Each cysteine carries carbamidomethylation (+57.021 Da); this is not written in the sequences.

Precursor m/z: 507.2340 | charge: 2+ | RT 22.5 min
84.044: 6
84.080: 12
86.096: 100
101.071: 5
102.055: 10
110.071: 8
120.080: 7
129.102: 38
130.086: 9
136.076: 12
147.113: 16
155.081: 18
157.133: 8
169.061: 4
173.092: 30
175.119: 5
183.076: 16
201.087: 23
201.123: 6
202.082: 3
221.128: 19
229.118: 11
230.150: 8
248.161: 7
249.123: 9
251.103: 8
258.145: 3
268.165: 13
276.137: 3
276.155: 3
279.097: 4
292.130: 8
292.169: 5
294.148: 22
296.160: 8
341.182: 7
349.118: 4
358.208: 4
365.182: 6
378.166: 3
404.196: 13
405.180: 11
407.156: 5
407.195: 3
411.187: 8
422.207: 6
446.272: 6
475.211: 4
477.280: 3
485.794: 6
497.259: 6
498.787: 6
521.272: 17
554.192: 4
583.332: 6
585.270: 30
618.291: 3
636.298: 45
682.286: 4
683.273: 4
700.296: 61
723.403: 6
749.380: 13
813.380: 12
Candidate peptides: {"EAIDYQM[Oxidation]K": "confident, 99%"}
Modifications: oxidation on M7
Chemical formula: C43H68N10O16S
Calculated mass: 1012.4535 Da
Precursor mass error: -0.1 ppm
Intensity explained: 77%
Bond coverage: 6 of 7
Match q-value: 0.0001
Precursor neutral mass: 1012.453 Da
Residues whose order the peaks leave open: E1-A2
Fragment ions: imm(E-18) (84.04) | imm(K-17) (84.08) | imm(L/I) (86.10) | imm(Q) (101.07) | a1 (102.06) | y1-18 (129.10) | y1-17 (130.09) | imm(Y) (136.08) | y1 (147.11) | a2 (173.09) | b2-18 (183.08) | b2 (201.09) | int ID-28 (201.12) | int ID (229.12) | y2-64 (230.15) | int DY-28 (251.10) | y2-18 (276.14) | int DY (279.10) | int YQ (292.13) | y2 (294.15) | b3-18 (296.16) | y3-64 (358.21) | y3-18 (404.20) | y3-17 (405.18) | int DYQ (407.16) | y6(2+) (407.20) | b4-18 (411.19) | y3 (422.21) | y4-64 (521.27) | int DYQM[Oxidation] (554.19) | y4 (585.27) | y5-64 (636.30) | y5-18 (682.29) | y5-17 (683.27) | y5 (700.30) | y6-64 (749.38) | y6 (813.38)

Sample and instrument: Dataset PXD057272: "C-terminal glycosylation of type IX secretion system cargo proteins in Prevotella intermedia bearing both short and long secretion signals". Source species: Prevotella intermedia ATCC 25611 = DSM 20706. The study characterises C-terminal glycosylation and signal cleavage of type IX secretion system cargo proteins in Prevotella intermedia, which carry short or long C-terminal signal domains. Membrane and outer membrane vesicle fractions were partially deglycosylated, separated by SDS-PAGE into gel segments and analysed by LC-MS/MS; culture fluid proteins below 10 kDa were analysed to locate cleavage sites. Conditions of this sample: strain: ATCC 25611; medium: brain-heart infusion and tryptic soy broth with hemin, vitamin K and cysteine; time: 24 h growth. The digest was prepared with trypsin. Measured on Orbitrap Fusion Lumos.